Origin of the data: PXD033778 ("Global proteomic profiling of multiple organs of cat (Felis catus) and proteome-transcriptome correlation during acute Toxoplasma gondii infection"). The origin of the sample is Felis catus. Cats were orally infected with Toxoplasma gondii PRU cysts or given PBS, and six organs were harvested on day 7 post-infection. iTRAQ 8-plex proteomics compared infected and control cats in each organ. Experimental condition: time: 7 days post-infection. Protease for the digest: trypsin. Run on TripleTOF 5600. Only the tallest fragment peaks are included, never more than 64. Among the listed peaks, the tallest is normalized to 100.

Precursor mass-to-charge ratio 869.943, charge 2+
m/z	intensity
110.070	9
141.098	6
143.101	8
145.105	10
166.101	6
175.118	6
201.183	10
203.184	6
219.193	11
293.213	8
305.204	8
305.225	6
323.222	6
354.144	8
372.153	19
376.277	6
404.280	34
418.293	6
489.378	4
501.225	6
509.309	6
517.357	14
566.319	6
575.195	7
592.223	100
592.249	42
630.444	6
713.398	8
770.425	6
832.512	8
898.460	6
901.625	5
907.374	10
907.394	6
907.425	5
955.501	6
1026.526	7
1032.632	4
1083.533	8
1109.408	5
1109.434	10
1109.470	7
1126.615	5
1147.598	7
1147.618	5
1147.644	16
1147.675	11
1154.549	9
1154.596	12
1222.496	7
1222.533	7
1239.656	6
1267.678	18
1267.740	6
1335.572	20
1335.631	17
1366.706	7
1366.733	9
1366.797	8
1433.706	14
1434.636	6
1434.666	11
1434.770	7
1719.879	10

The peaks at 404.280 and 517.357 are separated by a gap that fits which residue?
Gap 113.077: leucine or isoleucine (L/I), residue mass 113.084.

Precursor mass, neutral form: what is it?
Evaluating 2 × (m/z − 1.00728) gives 1737.871 Da.

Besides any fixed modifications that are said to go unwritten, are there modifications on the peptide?
Yes, the peptide carries an iTRAQ 8-plex tag on the N-terminus, carbamidomethylation on C10 and carbamidomethylation on C11.

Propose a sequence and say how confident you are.
(+304.21)-VLISDSLDPC(+57.02)C(+57.02)R - very high

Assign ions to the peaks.
y1 175.12, y4 592.22, y7 907.37, y9 1109.43, y10 1222.53, b1 404.28, b2 517.36, b3 630.44, b5 832.51, b7 1032.63, b8 1147.64, y4-NH3 575.20, a2 489.38

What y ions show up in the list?
y1, y4, y7, y9 and y10.

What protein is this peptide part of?
D-3-phosphoglycerate dehydrogenase (PHGDH, A0ABI8A0S0), residues 9 to 20.

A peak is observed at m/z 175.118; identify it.
For m/z 175.118, the assignment is y1: the last residue (R), charge 1+.